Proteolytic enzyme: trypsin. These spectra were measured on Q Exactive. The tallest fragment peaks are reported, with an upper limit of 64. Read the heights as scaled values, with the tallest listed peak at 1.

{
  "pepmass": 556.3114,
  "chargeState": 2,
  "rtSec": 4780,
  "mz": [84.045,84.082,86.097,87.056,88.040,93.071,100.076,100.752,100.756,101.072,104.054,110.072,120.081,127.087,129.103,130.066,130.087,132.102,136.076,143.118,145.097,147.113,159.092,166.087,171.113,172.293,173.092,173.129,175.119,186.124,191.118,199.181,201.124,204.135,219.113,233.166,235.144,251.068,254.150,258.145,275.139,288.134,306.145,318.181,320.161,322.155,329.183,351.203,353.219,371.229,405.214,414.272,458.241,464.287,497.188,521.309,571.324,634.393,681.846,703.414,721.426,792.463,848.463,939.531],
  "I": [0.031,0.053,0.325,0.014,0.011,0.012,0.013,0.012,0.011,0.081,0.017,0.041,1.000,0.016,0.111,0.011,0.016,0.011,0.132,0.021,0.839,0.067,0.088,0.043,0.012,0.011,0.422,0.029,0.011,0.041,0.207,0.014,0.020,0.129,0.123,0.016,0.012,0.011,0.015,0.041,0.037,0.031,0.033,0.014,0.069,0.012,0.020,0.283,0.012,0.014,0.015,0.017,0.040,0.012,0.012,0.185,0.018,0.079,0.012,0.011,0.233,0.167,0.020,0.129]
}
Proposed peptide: TAFASIGIFGK
How sure: 99%
Runners-up: none in contention
Modifications: none
Calculated monoisotopic mass: 1110.6073 Da
Precursor mass error: +0.8 ppm
Cleavages seen: 9 of 10
Measured neutral mass: 1110.608 Da
Fragment matches: 120.081 (imm. F); 145.097 (a2); 173.092 (b2); 86.097 (imm. L/I); 351.203 (y3); 721.426 (y7); 191.118 (int(AF-CO)); 521.309 (y5); 792.463 (y8); 204.135 (y2); 939.531 (y9); 219.113 (int(AF)); 129.103 (y1-H2O); 634.393 (y6); 320.161 (b3); 147.113 (y1); 84.082 (imm. K-NH3); 258.145 (int(SIG)); 186.124 (y2-H2O); 306.145 (int(FAS)); 288.134 (int(FAS-H2O)); 173.129 (int(SI-CO)); 143.118 (int(IG-CO)); 329.183 (int(ASIG)); 201.124 (int(SI)); 130.087 (y1-NH3); 318.181 (int(GIF)); 371.229 (int(SIGI)); 171.113 (int(IG)); 464.287 (y4); 703.414 (y7-H2O)